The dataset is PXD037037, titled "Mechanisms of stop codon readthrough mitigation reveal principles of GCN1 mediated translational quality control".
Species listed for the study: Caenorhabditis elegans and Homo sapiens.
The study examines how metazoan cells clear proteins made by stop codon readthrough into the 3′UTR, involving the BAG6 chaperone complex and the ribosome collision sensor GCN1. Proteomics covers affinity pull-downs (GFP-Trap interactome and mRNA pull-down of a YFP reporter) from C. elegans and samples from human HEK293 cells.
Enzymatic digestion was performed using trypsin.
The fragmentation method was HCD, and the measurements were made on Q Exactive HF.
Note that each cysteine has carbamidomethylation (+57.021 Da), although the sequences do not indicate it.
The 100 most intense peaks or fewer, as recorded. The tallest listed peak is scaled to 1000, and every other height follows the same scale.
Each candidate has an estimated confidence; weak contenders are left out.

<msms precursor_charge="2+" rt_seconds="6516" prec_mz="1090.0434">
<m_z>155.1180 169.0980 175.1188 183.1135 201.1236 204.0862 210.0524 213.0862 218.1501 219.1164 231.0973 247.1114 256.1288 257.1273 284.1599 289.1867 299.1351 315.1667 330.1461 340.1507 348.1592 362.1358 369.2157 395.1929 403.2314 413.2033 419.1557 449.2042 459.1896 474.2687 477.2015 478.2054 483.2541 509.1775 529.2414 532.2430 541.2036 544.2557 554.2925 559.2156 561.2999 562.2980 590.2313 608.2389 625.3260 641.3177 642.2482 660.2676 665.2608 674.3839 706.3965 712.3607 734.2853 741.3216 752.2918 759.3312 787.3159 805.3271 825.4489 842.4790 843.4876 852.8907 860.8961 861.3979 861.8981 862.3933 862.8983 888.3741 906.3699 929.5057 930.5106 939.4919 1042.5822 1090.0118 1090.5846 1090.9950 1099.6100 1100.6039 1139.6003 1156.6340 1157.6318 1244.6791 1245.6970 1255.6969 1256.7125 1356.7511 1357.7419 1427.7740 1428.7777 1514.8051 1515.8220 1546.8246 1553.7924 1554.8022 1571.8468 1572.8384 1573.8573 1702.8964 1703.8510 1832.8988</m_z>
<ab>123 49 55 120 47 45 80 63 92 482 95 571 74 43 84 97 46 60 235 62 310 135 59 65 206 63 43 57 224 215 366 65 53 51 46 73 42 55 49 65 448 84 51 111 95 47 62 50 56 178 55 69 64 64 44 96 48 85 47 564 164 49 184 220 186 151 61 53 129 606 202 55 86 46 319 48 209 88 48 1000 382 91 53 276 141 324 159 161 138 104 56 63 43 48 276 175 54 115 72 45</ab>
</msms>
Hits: {"M(ox)VTEMGSATVGGISPALSANAAK": "99%"}
Modified residues: oxidation on M1; Molecular formula: C90H155N25O33S2; Theoretical neutral mass: 2178.0661 Da; Precursor error: +2.8 ppm; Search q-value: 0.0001; From protein: Intermediate filament protein ifb-1 (ifb-1, Q19289); Protein positions: 50-72; Order not shown by the fragments: M1-V2, P15-A16, A22-K23
Fragment assignments: 169.0980 internal-PA, 183.1135 b2-CH4SO, 201.1236 y2-NH3, 213.0862 internal-TE-H2O, 218.1501 y2, 219.1164 a2, 231.0973 internal-TE, 247.1114 b2, 256.1288 internal-SPA, 284.1599 b3-CH4SO, 289.1867 y3, 315.1667 internal-TVGG, 330.1461 b3-H2O, 348.1592 b3, 362.1358 internal-TEM, 369.2157 internal-ISPA, 403.2314 y4, 413.2033 b4-CH4SO, 449.2042 a4, 459.1896 b4-H2O, 474.2687 y5, 477.2015 b4, 478.2054 b4 M+1, 554.2925 internal-PALSAN, 561.2999 y6, 562.2980 y6 M+1, 590.2313 b5-H2O, 608.2389 b5, 665.2608 b6, 674.3839 y7, 734.2853 b7-H2O, 752.2918 b7, 759.3312 b8-CH4SO, 805.3271 b8-H2O, 825.4489 y9-NH3, 842.4790 y9, 843.4876 y9 M+1, 906.3699 b9-H2O, 929.5057 y10, 930.5106 y10 M+1, 1042.5822 y11, 1099.6100 y12, 1100.6039 y12 M+1, 1139.6003 y13-NH3, 1156.6340 y13, 1157.6318 y13 M+1, 1255.6969 y14, 1356.7511 y15, 1427.7740 y16, 1428.7777 y16 M+1, 1514.8051 y17, 1554.8022 y18-NH3, 1571.8468 y18, 1572.8384 y18 M+1, 1702.8964 y19